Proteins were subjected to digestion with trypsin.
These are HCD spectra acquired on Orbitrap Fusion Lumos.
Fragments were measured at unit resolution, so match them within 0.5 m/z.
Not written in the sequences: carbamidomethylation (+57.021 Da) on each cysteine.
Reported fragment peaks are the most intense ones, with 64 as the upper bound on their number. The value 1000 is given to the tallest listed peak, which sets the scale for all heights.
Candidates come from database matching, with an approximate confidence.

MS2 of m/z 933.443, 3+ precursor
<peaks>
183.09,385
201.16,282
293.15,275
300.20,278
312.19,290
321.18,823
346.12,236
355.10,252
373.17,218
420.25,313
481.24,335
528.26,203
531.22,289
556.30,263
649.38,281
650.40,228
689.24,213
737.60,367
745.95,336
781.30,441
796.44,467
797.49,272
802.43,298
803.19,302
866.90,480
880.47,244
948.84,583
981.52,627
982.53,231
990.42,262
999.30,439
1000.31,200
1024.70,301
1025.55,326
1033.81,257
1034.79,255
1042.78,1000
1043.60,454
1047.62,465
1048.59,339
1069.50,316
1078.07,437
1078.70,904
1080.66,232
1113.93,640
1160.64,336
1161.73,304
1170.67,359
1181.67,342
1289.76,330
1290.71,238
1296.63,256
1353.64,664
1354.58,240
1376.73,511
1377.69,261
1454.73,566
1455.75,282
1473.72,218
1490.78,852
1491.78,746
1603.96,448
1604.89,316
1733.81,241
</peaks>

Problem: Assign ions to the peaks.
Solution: 321.18 (y3 +SSK), 420.25 (y4 +V), 649.38 (y6 +TQ), 796.44 (y7 +F), 1047.62 (y9 +NH), 1160.64 (y10 +I), 1289.76 (y11 +E), 1376.73 (y12 +S), 689.24 (y12(2+)), 1490.78 (y13 +N), 745.95 (y13(2+)), 1603.96 (y14 +I), 948.84 (y16(2+) +YE), 999.30 (y17(2+) +T), 1042.78 (y18(2+) +S), 1078.07 (y19(2+) +A), 1113.93 (y20(2+) +A), 1170.67 (y21(2+) +N), 201.16 (b2 +LS), 531.22 (y5-17), 1473.72 (y13-17), 312.19 (b3-18), 556.30 (b5-17), 1733.81 (b16-18), 802.43 (b8 or y14(2+)), 866.90 (y15(2+) or y23(3+)), 797.49 (y7 isotope), 1048.59 (y9 isotope), 1161.73 (y10 isotope), 1290.71 (y11 isotope), 1377.69 (y12 isotope), 1491.78 (y13 isotope), 1604.89 (y14 isotope)

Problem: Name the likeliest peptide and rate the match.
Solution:
- LSEENAASTYEINSEINHFTQVSSK, 0.99

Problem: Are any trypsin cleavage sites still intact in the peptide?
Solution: Missed cleavages: none.

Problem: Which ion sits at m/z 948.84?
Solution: For m/z 948.84, the assignment is y16(2+): the last 16 residues (YEINSEINHFTQVSSK), charge 2+.